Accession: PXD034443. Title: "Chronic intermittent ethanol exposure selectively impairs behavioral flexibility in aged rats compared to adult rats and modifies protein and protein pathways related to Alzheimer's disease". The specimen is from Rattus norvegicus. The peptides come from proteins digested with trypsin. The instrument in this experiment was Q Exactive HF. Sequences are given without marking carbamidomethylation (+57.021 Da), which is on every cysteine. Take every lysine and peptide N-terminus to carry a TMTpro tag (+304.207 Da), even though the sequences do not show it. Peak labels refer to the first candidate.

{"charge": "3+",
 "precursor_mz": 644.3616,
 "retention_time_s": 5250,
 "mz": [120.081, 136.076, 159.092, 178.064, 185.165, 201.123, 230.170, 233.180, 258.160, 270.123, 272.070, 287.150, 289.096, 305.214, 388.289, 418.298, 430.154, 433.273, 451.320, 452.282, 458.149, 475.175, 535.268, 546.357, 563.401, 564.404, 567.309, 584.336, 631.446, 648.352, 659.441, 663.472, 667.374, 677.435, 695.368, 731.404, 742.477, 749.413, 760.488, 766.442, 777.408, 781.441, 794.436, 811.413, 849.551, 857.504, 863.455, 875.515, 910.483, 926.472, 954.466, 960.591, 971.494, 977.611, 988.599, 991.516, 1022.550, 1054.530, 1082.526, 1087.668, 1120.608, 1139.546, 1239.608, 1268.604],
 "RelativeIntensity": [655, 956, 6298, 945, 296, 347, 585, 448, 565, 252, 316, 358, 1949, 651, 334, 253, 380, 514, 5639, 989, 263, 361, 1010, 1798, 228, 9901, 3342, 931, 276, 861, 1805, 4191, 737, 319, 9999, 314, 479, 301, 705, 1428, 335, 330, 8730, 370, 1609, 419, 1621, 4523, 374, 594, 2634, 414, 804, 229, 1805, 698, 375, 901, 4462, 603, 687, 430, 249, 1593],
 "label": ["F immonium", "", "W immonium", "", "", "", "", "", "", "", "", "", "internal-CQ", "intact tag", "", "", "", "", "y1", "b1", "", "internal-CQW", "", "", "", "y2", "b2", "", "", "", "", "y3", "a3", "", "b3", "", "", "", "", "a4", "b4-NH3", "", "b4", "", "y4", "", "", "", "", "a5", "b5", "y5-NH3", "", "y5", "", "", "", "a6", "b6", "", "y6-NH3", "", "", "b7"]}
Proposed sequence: FDQVCQWVLK
Match probability: 0.99
Other contenders: n/a
Modifications: only the fixed ones | Elemental formula: C77[13C]14H141N17[15N]4O22S | Monoisotopic mass: 1930.0632 Da | Error: -0.1 ppm | Cleavages seen: 9 of 9 | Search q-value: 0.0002 | Protein match: Serine/threonine-protein kinase mTOR (Mtor, P42346) | Neutral mass: 1930.063 Da | Stretches of unproven order: none